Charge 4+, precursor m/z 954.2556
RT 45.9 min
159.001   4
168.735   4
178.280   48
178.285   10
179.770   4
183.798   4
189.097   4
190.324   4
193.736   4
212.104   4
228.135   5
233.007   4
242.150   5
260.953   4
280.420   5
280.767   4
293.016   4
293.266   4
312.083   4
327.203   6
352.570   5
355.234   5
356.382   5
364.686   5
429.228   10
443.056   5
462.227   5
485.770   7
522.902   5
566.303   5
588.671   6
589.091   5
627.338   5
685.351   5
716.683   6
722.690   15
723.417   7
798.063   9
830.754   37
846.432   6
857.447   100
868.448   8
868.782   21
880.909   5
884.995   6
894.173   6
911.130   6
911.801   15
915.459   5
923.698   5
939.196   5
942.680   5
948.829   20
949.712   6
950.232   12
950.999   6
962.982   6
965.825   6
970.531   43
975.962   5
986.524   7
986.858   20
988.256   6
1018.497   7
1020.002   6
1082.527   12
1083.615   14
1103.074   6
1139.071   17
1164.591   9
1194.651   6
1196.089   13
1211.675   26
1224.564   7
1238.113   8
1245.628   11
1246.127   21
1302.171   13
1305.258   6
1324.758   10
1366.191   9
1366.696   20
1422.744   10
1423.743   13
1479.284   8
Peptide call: LAAPLNKQDFHMPIDSEQQINVIQIIPNQLETR - 90%
PTMs: none
Elemental formula: C168H273N47O52S
Monoisotopic mass: 3812.9883 Da
Precursor mass error: +1.3 ppm
Share of listed intensity explained: 58%
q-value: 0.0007
From protein: Adenine deaminase (adeC, P39761)
Location: 376-408
Taxon: Bacillus subtilis
Residues whose order the peaks leave open: L1-M12, P13-D15, S16-Q18, P27-R33
Assigned peaks: y7 = 857.447; y7^2+ = 429.228; y8 +I = 970.531; y8^2+ = 485.770; y9 +I = 1083.615; y10 +Q = 1211.675; y11 +I = 1324.758; b12 = 1366.696; b15^2+ +PID = 846.432; b18^2+ +SEQ = 1018.497; b19^2+ +Q = 1082.527; b20^2+ +I = 1139.071; b21^2+ +N = 1196.089; b22^2+ +V = 1245.628; b22^3+ = 830.754; b23^2+ +I = 1302.171; b23^3+ = 868.448; b24^2+ +Q = 1366.191; b24^3+ = 911.130; b25^2+ +I = 1422.744; b25^3+ = 948.829; b26^2+ +I = 1479.284; b26^3+ = 986.524; y10-17 = 1194.651; internal-PN = 212.104; internal-LN = 228.135; internal-QI = 242.150; internal-INV = 327.203; internal-IQI = 355.234; b23^3+ isotope = 868.782; b26^3+ isotope = 986.858; b22^2+ isotope = 1246.127

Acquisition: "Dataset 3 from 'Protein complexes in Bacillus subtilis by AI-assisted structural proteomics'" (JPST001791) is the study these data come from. Organism(s): Bacillus subtilis subsp. subtilis str. 168. The sample: strain: 168; material: cells, soluble proteome; treatment: in-cell crosslinking with DSSO; extract: crosslinked peptides enriched by cation exchange and size exclusion chromatography. Protein cleavage by trypsin. Mass spectrometer: Orbitrap Fusion Lumos.